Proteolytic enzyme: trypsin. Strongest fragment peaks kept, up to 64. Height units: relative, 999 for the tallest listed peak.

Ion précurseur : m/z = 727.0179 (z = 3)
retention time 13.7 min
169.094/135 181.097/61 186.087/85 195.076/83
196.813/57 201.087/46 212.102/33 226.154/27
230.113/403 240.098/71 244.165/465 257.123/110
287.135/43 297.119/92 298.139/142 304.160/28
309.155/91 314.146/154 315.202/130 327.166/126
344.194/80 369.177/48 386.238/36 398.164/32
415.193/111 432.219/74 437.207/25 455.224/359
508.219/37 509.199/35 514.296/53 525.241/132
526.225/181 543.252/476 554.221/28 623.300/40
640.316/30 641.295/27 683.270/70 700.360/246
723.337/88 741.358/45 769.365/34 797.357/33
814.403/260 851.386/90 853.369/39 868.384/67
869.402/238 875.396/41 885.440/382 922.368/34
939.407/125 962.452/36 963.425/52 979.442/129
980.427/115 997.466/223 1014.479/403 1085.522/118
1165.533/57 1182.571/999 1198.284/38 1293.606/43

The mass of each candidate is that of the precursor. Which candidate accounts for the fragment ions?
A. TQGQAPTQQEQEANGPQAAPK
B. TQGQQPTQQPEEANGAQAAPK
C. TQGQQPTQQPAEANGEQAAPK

TQGQQPTQQPAEANGEQAAPK (C).

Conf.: 0.99
Peak annotations:
186.087	internal-QG
201.087	internal-AE
212.102	b2-H2O
226.154	y2-H2O
230.113	b2
244.165	y2
257.123	internal-QQ
287.135	b3
298.139	internal-PAE
309.155	internal-QPT-H2O
314.146	internal-QGQ
315.202	y3
327.166	internal-QPT
369.177	internal-PAEA
386.238	y4
398.164	b4-NH3
415.193	b4
455.224	internal-QQPT
514.296	y5
525.241	b5-H2O
526.225	b5-NH3
543.252	b5
700.360	y7
723.337	b7-H2O
741.358	b7
814.403	y8
869.402	b8
885.440	y9
997.466	b9
1014.479	y10
1085.522	y11
1165.533	y12-NH3
1182.571	y12
1293.606	y13-NH3